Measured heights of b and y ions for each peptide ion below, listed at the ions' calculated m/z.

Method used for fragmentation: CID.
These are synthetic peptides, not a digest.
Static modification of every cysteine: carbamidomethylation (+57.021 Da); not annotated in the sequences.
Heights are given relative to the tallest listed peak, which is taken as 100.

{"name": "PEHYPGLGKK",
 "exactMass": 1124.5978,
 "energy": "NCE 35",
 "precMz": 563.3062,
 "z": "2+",
 "ms2": {"450.26": [100, "y8^2"],"599.39": [61, "y6"],"762.45": [38, "y7"],"899.51": [31, "y8"],"527.22": [27, "b4"],"514.78": [18, "y9^2"],"490.25": [16, "b9^2"],"979.50": [16, "b9"],"364.16": [13, "b3"],"794.38": [9, "b7"],"227.10": [7, "b2"],"851.40": [7, "b8"],"332.23": [3, "y3"],"502.33": [3, "y5"],"1028.55": [3, "y9"],"445.31": [1, "y4"],"624.28": [1, "b5"]}}

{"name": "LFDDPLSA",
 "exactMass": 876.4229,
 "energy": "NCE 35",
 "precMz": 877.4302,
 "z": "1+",
 "ms2": {"788.38": [100, "b7"],"701.35": [57, "b6"],"387.22": [36, "y4"],"491.21": [10, "b4"],"588.27": [9, "b5"],"502.25": [7, "y5"],"617.28": [4, "y6"],"764.35": [3, "y7"],"376.19": [2, "b3"]}}

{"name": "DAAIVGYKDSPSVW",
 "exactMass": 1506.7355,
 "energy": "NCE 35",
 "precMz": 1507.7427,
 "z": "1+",
 "ms2": {"933.47": [100, "b9"],"1303.65": [93, "b13"],"1020.50": [81, "b10"],"1392.72": [61, "y13"],"1038.49": [53, "y9"],"818.40": [39, "y7"],"1137.56": [31, "y10"],"1321.68": [16, "y12"],"690.31": [15, "y6"],"981.47": [14, "y8"],"1250.64": [13, "y11"],"1117.55": [11, "b11"],"1204.58": [6, "b12"],"527.28": [5, "b6"],"575.28": [5, "y5"],"470.26": [2, "b5"],"488.25": [2, "y4"]}}

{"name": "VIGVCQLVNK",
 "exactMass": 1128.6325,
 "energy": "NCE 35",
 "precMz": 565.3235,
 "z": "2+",
 "ms2": {"917.49": [100, "y8"],"761.40": [45, "y6"],"213.16": [16, "b2"],"515.79": [15, "y9^2"],"869.49": [14, "b8"],"261.16": [11, "y2"],"459.25": [10, "y8^2"],"270.18": [8, "b3"],"360.22": [8, "y3"],"369.25": [8, "b4"],"770.42": [7, "b7"],"601.37": [6, "y5"],"860.47": [5, "y7"],"473.31": [4, "y4"],"657.34": [4, "b6"],"983.53": [4, "b9"],"381.20": [3, "y6^2"],"529.28": [2, "b5"]}}

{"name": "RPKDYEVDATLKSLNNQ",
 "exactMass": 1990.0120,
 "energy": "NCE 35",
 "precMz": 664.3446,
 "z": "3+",
 "ms2": {"922.98": [100, "b16^2"],"808.94": [59, "b14^2"],"865.96": [54, "b15^2"],"644.83": [35, "b11^2"],"708.88": [34, "b12^2"],"588.29": [29, "b10^2"],"537.76": [26, "b9^2"],"502.25": [24, "b8^2"],"703.37": [23, "y6"],"444.73": [16, "b7^2"],"917.51": [15, "y8"],"575.28": [14, "y5"],"816.46": [13, "y7"],"375.16": [10, "y3"],"497.28": [8, "b4"],"752.39": [8, "b13^2"],"261.12": [7, "y2"],"601.82": [6, "y11^2"],"988.54": [6, "y9"],"488.25": [5, "y4"],"789.39": [5, "b6"],"888.46": [5, "b7"],"1103.57": [5, "y10"],"254.16": [4, "b2"],"747.88": [4, "y13^2"],"869.44": [4, "y15^2"],"395.20": [3, "b6^2"],"552.29": [3, "y10^2"],"1074.52": [3, "b9"],"1003.48": [2, "b8"],"382.26": [1, "b3"],"408.73": [1, "y7^2"],"459.26": [1, "y8^2"],"805.39": [1, "y14^2"],"1288.65": [1, "b11"]}}

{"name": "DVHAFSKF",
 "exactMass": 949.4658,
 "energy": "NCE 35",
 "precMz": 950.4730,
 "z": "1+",
 "ms2": {"785.39": [100, "b7"],"570.27": [73, "b5"],"657.30": [69, "b6"],"423.20": [56, "b4"],"835.45": [36, "y7"],"736.38": [30, "y6"],"352.16": [27, "b3"],"599.32": [18, "y5"],"528.28": [10, "y4"],"381.21": [2, "y3"]}}

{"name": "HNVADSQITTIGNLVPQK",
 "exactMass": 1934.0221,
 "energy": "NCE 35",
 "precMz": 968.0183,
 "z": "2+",
 "ms2": {"1563.81": [100, "b15"],"372.22": [46, "y3"],"755.44": [31, "y7"],"1398.80": [25, "y13"],"1180.60": [24, "b11"],"1070.62": [23, "y10"],"865.42": [22, "b8"],"537.24": [15, "b5"],"1464.74": [14, "b14"],"1683.93": [10, "y16"],"1183.70": [9, "y11"],"1584.86": [9, "y15"],"1513.82": [8, "y14"],"471.29": [7, "y4"],"752.33": [7, "b7"],"868.53": [7, "y8"],"732.88": [6, "b14^2"],"1067.51": [5, "b10"],"1311.76": [5, "y12"],"698.42": [4, "y6"],"1237.62": [4, "b12"],"422.21": [3, "b4"],"584.38": [3, "y5"],"624.27": [3, "b6"],"351.18": [2, "b3"],"699.90": [2, "y13^2"],"830.94": [2, "b16^2"],"1351.66": [2, "b13"],"676.33": [1, "b13^2"],"894.97": [1, "b17^2"],"899.49": [1, "y17^2"],"1788.92": [1, "b17"],"1797.97": [1, "y17"]}}